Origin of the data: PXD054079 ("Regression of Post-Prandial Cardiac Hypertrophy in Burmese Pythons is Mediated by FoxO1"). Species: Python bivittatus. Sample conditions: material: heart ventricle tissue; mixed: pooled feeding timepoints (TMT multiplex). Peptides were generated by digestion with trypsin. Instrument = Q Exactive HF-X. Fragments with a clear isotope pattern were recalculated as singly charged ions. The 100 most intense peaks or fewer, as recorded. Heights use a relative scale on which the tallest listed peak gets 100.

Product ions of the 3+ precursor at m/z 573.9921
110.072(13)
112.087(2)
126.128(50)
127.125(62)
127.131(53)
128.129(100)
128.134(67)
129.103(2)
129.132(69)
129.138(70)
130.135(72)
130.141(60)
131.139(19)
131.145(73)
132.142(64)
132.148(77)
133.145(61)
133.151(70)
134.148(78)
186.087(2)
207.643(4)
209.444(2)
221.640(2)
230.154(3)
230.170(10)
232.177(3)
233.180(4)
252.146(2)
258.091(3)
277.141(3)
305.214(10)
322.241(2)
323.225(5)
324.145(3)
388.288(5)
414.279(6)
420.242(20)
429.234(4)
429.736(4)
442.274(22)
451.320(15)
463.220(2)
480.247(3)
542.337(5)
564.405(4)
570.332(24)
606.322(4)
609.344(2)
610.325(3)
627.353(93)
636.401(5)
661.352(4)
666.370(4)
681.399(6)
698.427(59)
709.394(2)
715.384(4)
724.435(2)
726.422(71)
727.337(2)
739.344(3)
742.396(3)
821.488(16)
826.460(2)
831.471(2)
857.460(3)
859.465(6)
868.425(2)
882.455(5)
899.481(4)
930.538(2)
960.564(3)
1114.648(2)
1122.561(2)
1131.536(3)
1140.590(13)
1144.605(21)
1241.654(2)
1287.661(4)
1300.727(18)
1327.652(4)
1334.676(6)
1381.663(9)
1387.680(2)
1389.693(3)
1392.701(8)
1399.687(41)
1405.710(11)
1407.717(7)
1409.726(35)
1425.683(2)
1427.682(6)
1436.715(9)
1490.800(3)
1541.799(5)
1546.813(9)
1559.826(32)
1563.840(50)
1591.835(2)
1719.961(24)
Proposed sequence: (+304.21)-DWHRPC(+57.02)LK(+304.21) (confidence 90%)
Formula: C65[13C]14H124N18[15N]4O18S
Error: +0.5 ppm
Cleavages seen: 6 of 7
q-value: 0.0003
Neutral mass: 1718.954 Da
Peak labels: imm(H) (110.072), imm(R-NH3) (112.087), reporter (126.128), reporter (127.125), reporter (127.131), reporter (128.129), reporter (128.134), reporter (129.132), reporter (129.138), reporter (130.135), reporter (130.141), reporter (131.139), reporter (131.145), reporter (132.142), reporter (132.148), reporter (133.145), reporter (133.151), reporter (134.148), whole tag (305.214), b1 (420.242), y1 (451.320), y2 (564.405), b2 (606.322), a3 (715.384), y3 (724.435), y4 (821.488), b4-NH3 (882.455), b4 (899.481), y5-NH3 (960.564), y6 (1114.648), y7 (1300.727), p (1719.961)